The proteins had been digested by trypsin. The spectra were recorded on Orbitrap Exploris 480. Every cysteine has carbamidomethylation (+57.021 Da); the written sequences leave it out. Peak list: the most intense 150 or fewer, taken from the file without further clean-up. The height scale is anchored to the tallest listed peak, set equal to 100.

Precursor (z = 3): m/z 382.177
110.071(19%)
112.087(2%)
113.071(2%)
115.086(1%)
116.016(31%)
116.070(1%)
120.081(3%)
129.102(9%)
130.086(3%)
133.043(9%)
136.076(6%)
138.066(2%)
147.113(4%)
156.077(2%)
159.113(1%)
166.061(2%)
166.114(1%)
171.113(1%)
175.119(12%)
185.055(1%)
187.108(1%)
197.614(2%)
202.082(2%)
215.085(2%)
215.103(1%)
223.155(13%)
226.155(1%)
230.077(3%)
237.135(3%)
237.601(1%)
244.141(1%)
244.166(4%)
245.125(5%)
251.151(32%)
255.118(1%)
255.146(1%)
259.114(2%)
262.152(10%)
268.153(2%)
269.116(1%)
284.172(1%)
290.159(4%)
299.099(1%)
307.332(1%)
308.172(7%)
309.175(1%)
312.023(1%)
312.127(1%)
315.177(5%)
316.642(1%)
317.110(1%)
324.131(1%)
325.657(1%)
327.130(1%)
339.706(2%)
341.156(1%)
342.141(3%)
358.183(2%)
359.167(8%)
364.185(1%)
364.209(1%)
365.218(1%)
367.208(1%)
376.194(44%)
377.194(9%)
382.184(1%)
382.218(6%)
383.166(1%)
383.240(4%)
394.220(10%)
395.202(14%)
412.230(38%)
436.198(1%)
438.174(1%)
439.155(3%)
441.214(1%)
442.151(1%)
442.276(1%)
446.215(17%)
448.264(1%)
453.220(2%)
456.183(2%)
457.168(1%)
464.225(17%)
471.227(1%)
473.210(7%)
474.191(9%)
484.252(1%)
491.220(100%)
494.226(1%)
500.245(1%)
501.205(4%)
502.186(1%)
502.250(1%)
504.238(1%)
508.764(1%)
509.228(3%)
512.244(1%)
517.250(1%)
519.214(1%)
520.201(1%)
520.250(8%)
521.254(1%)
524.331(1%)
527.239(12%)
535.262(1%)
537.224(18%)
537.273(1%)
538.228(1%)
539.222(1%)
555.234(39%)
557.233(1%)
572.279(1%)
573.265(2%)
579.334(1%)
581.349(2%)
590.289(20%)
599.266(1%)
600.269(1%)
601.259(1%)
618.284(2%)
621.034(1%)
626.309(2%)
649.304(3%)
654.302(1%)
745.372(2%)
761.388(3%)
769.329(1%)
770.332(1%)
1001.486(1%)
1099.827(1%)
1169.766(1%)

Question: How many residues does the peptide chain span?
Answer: Its length is 10 residues.

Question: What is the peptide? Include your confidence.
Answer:
1. HLGSCVDNSR (confidence 99%)

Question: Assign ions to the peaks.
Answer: 175.119 = y1; 262.152 = y2; 376.194 = y3; 491.220 = y4; 590.289 = y5; 251.151 = b2; 308.172 = b3; 395.202 = b4; 555.234 = b5; 654.302 = b6; 769.329 = b7; 244.141 = y2-H2O; 245.125 = y2-NH3; 358.183 = y3-H2O; 359.167 = y3-NH3; 473.210 = y4-H2O; 474.191 = y4-NH3; 237.601 = y4-NH3++; 572.279 = y5-H2O; 573.265 = y5-NH3; 290.159 = b3-H2O; 537.224 = b5-H2O; 269.116 = b5-H2O++; 223.155 = a2; 367.208 = a4; 527.239 = a5; 626.309 = a6; 171.113 = int(LG); 187.108 = int(VD-CO); 202.082 = int(NS); 215.103 = int(VD); 230.077 = int(DN); 299.099 = int(DNS-H2O); 317.110 = int(DNS); 110.071 = imm H; 112.087 = imm R-NH3; 133.043 = imm C(cam); 309.175 = b3 13C; 377.194 = y3 13C; 538.228 = b5-H2O 13C; 770.332 = b7 13C

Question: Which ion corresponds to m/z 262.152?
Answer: Ion y2 is the peak at m/z 262.152: the last 2 residues (SR), charge 1+.